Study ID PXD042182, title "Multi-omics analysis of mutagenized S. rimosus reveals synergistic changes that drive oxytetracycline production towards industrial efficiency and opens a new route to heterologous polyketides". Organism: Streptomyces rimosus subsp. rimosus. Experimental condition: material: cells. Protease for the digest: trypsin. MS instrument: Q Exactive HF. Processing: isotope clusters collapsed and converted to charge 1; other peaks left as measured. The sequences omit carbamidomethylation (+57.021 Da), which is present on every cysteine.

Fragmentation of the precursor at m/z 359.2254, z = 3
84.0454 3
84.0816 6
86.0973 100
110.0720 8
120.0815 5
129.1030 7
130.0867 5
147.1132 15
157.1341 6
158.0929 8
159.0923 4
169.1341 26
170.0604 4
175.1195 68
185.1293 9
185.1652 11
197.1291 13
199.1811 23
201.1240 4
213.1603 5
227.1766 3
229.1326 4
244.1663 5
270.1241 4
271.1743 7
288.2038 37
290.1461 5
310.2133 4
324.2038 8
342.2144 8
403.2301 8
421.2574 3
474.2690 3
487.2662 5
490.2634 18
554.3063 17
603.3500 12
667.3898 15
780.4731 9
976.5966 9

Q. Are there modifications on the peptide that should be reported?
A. No, none.

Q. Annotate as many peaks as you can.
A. y(1) +K at 147.11, y(6) at 554.31, y(7) +I at 667.39, y(8) +L at 780.47, y(10) +PV at 976.60, b(2) +VP at 197.13, y(1)-H2O at 129.10, y(1)-NH3 at 130.09, a(2) at 169.13, int(VL-CO) at 185.17, int(LI-CO) at 199.18, int(VL) at 213.16, int(LI) at 227.18, int(PVL) at 310.21, immonium K-NH3 at 84.08, immonium L/I at 86.10, immonium H at 110.07

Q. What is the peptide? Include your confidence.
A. VPVLIGGHGVK (prob. 99%)

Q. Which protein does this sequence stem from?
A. Pyrimidine monooxygenase RutA (rutA, A0ABY3YWV0), residues 173 to 183.

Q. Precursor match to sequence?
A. Calculation gives m/z 359.2256, hence an error of -0.6 ppm.